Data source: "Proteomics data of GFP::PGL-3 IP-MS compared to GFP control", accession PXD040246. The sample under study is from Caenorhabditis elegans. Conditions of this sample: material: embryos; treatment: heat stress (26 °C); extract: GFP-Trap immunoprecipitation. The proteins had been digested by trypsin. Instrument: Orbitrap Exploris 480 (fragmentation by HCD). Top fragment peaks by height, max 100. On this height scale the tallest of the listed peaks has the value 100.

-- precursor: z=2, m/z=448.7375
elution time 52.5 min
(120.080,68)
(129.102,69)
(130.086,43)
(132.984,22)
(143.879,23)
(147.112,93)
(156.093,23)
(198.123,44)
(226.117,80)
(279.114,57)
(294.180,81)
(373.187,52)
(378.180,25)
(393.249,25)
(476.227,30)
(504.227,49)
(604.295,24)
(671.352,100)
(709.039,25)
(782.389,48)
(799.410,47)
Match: PQFMVFK
Match probability: 0.99
PTMs: none; Chemical formula: C44H65N9O9S; Monoisotopic mass: 895.4626 Da; Share of listed intensity explained: 89%; Bonds covered: 6 of 6; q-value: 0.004; Source protein: DnaJ homolog subfamily C member 10 (dnj-27, Q9XWE1); Protein positions: 404-410; Measured neutral mass: 895.460 Da; Cleavage: one end was not made by the enzyme; Order not fixed by the main ion series: none
Ions assigned: 671.352 (y5), 147.112 (y1), 294.180 (y2), 226.117 (b2), 129.102 (y1-H2O), 120.080 (F immonium), 279.114 (int. FM), 373.187 (b3), 504.227 (b4), 782.389 (y6-NH3), 799.410 (y6), 198.123 (a2), 130.086 (y1-NH3), 476.227 (a4), 393.249 (y3), 378.180 (int. FMV)